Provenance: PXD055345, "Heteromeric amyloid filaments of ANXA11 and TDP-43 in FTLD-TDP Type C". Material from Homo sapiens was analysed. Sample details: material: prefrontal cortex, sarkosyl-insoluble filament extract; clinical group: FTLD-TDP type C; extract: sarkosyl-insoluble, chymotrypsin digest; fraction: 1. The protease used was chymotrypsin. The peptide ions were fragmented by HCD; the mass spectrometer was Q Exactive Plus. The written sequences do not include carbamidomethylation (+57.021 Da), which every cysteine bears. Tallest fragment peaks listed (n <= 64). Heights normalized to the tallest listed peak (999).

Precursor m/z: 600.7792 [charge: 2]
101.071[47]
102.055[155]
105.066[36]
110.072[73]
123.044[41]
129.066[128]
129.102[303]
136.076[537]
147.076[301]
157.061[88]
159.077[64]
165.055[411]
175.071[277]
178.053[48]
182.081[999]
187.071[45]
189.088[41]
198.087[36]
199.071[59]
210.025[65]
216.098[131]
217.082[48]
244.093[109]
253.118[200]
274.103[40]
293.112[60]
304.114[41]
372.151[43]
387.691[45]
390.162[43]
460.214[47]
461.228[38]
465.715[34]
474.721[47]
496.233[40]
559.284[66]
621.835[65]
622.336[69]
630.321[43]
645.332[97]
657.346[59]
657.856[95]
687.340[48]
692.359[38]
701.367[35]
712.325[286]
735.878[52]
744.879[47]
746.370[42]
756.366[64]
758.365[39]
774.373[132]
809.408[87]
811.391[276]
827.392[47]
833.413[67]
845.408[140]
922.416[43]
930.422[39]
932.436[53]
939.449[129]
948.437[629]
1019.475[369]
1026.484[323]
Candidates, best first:
1. SSSQVRTSDAY [99%]
Formula: C48H77N15O21
Error: +1.7 ppm
Backbone bonds with an ion: 8 of 10
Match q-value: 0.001
From protein: Ubiquitin carboxyl-terminal hydrolase 2 (USP2, O75604)
Location: 582-592
Organism: Homo sapiens
Observed mass: 1199.544 Da
Assigned peaks: 182.08 is y1 +Y; 253.12 is y2 +A; 712.33 is y6; 811.39 is y7 +V; 939.45 is y8 +Q; 1026.48 is y9 +S; 175.07 is b2 +SS; 390.16 is b4 +SQ; 645.33 is b6 +VR; 833.41 is b8 +TS; 948.44 is b9 +D; 474.72 is b9 2+; 1019.48 is b10 +A; 461.23 is y8-H2O 2+; 157.06 is b2-H2O; 244.09 is b3-H2O; 372.15 is b4-H2O; 930.42 is b9-H2O; 465.72 is b9-H2O 2+; 147.08 is a2; 159.08 is internal DA-CO; 187.07 is internal DA; 189.09 is internal TS; 198.09 is internal SQ-H2O; 216.10 is internal SQ; 274.10 is internal SDA; 304.11 is internal TSD; 460.21 is internal RTSD; 101.07 is immonium Q; 136.08 is immonium Y